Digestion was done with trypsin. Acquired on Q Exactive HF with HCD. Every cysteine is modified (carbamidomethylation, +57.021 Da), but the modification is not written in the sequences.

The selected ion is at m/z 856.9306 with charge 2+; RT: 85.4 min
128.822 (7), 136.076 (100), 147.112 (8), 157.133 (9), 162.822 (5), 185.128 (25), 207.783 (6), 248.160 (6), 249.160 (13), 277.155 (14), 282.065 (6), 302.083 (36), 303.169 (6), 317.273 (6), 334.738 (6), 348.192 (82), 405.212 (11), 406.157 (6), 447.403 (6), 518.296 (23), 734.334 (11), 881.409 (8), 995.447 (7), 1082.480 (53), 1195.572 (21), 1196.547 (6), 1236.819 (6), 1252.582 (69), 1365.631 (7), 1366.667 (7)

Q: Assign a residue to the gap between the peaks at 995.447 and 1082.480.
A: Measured gap 87.033 versus residue mass 87.032: a match to serine (S).

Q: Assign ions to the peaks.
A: 147.112 (y1) | 248.160 (y2) | 734.334 (y6) | 881.409 (y7) | 995.447 (y8) | 1082.480 (y9) | 1195.572 (y10) | 1252.582 (y11) | 185.128 (b2) | 348.192 (b3) | 518.296 (b5) | 157.133 (a2) | 249.160 (internal LY-CO) | 277.155 (internal LY) | 136.076 (immonium Y)

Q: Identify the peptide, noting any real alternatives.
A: ALYIGISNFDNEQTK
Match probability: 0.99

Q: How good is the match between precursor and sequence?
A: By calculation the m/z is 856.9281, which means an error of +2.9 ppm.